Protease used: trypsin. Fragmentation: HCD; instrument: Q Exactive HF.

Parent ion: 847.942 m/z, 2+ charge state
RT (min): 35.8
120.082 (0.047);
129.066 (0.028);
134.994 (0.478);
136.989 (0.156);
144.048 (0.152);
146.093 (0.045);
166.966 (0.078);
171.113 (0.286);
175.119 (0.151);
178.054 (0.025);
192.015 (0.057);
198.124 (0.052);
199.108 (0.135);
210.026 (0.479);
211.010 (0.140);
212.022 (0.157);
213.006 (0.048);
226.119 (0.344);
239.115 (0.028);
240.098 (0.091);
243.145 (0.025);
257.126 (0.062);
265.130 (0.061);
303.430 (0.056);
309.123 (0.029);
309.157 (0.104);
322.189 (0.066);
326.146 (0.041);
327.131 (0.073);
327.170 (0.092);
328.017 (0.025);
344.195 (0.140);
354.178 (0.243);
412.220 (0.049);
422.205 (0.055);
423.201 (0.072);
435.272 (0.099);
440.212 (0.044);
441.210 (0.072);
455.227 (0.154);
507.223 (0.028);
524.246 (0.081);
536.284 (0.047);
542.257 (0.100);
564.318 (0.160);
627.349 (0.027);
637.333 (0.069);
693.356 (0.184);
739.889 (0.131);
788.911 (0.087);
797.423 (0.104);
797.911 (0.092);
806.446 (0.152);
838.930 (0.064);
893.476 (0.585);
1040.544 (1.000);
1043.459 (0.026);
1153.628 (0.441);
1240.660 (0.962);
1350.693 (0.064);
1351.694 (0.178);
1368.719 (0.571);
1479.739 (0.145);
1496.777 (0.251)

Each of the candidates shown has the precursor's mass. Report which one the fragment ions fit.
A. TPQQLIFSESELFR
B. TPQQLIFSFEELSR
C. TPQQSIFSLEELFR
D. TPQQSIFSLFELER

Answer C: TPQQSIFSLEELFR.

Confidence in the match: very high
Peak assignments: imm. F = 120.082 | a2 = 171.113 | y1 = 175.119 | PQ-CO internal = 198.124 | b2 = 199.108 | PQ internal = 226.119 | QQ internal = 257.126 | b3-H2O = 309.157 | y2 = 322.189 | b3 = 327.170 | PQQ internal = 354.178 | y3 = 435.272 | PQQS internal = 441.210 | b4 = 455.227 | b5-H2O = 524.246 | b5 = 542.257 | y4 = 564.318 | b6-H2O = 637.333 | y5 = 693.356 | y12-H2O²⁺ = 739.889 | y13-NH3²⁺ = 788.911 | y13²⁺ = 797.423 | y6 = 806.446 | precursor-H2O²⁺ = 838.930 | y7 = 893.476 | y8 = 1040.544 | y9 = 1153.628 | y10 = 1240.660 | y11-NH3 = 1351.694 | y11 = 1368.719 | y12-NH3 = 1479.739 | y12 = 1496.777